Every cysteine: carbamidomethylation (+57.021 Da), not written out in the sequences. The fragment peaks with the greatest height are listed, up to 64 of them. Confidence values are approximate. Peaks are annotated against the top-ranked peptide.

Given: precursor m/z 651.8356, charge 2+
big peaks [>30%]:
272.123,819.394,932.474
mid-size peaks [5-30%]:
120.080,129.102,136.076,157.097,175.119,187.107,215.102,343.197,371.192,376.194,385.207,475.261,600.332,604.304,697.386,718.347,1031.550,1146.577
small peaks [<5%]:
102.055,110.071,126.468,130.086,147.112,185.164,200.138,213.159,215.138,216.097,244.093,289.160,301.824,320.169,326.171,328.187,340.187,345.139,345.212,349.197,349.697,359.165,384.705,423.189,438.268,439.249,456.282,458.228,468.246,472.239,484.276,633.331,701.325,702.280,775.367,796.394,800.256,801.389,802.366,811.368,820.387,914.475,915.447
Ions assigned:
imm E	102.055
a2	129.102
b2	157.097
y1	175.119
VI-CO internal	185.164
VS internal	187.107
VI internal	213.159
VD internal	215.102
IT internal	215.138
TN internal	216.097
NE internal	244.093
b3	272.123
y2	289.160
DVI internal	328.187
a4	343.197
TNE internal	345.139
y3-NH3	359.165
b4	371.192
y3	376.194
a5	456.282
ITNE internal	458.228
y4	475.261
b5	484.276
y5	604.304
y6-NH3	701.325
y6	718.347
y7-H2O	801.389
y7-NH3	802.366
y7	819.394
y8-H2O	914.475
y8-NH3	915.447
y8	932.474
y9	1031.550
y10	1146.577
Top hit: GVDVITNEVSNR
ID confidence: 99%
Elemental formula: C53H91N17O21
Share of listed intensity explained: 86%
Cleavages seen: 10 of 11
Residues whose order the peaks leave open: G1-V2

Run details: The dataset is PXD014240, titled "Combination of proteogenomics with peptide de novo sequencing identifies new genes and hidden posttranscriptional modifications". The specimen is from Sordaria macrospora. Sample conditions: strain: R19027 (wild type); genotype: wild type; genome: PRJNA391581; material: mycelium; time: 7 days; medium: BMM liquid medium; method: trypsin digestion, pH 8. Protein digestion was performed with trypsin.